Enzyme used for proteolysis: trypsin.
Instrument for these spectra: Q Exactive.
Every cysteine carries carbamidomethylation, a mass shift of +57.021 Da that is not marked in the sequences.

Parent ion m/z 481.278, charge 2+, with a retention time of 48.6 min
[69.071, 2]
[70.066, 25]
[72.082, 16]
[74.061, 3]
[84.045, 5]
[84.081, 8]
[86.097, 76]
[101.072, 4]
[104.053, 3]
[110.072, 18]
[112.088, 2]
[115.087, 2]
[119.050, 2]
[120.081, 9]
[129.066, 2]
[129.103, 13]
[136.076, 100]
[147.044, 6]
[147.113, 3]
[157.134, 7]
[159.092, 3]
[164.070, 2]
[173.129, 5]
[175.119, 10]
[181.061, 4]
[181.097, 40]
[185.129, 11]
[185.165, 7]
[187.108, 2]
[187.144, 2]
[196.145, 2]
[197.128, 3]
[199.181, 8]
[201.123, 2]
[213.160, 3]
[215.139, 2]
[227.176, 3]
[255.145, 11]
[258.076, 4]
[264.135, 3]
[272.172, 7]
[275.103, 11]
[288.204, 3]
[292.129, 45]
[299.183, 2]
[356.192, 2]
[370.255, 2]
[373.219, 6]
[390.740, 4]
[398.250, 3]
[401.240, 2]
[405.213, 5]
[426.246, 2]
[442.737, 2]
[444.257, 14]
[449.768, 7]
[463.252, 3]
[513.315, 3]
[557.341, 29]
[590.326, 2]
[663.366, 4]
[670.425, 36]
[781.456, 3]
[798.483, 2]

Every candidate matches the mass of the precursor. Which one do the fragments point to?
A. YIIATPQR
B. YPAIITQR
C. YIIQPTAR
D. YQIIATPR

Answer: D, YQIIATPR.

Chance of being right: 99%
Marked peaks: Imm-P (70.066), Imm-T (74.061), Imm-Q-NH3 (84.045), Imm-L/I (86.097), Imm-Q (101.072), Imm-R-NH3 (112.088), Imm-Y (136.076), IA-CO internal (157.134), y1+ (175.119), IA internal (185.129), II-CO internal (199.181), II internal (227.176), y2-NH3+ (255.145), a2+ (264.135), y2+ (272.172), b2-NH3+ (275.103), b2+ (292.129), y3-NH3+ (356.192), y3+ (373.219), y7-H2O++ (390.740), b3+ (405.213), y4-H2O+ (426.246), y4+ (444.257), y5+ (557.341), y6+ (670.425), y7-NH3+ (781.456), y7+ (798.483)